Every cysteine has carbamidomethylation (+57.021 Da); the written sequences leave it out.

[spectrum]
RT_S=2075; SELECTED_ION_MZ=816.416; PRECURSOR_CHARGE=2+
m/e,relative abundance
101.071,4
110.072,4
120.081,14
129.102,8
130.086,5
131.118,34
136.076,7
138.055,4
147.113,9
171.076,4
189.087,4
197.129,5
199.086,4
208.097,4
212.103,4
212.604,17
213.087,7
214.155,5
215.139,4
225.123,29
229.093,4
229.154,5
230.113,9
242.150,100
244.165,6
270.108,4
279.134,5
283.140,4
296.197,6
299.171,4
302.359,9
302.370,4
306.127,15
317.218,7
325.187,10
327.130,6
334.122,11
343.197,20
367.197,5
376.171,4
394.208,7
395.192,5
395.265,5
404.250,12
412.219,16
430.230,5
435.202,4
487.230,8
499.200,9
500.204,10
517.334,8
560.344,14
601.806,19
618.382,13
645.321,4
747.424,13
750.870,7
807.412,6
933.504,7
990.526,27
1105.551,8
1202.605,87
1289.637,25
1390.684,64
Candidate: IQTSPDGWETLSGIK [confident, 99%]
Cleavages seen: 12 of 14 | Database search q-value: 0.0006 | Neutral mass: 1630.817 Da
Peaks accounted for: 101.07 (imm(Q)), 129.10 (y1-18), 130.09 (y1-17), 147.11 (y1), 171.08 (int(TS-18)), 189.09 (int(TS)), 197.13 (int(TL-18)), 212.10 (int(QT-18)), 213.09 (int(PD)), 214.16 (a2), 215.14 (int(TL)), 225.12 (b2-17), 230.11 (int(QT)), 242.15 (b2), 270.11 (int(PDG)), 317.22 (y3), 325.19 (b3-18), 343.20 (b3), 404.25 (y4), 412.22 (b4-18), 430.23 (b4), 517.33 (y5), 601.81 (y11^2), 618.38 (y6), 645.32 (y12^2), 747.42 (y7), 750.87 (y14-18^2), 807.41 (parent-18^2), 933.50 (y8), 990.53 (y9), 1105.55 (y10), 1202.61 (y11), 1289.64 (y12), 1390.68 (y13)

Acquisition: Taxon: Legionella pneumophila. Protease used: trypsin. Measured on Q Exactive (HCD).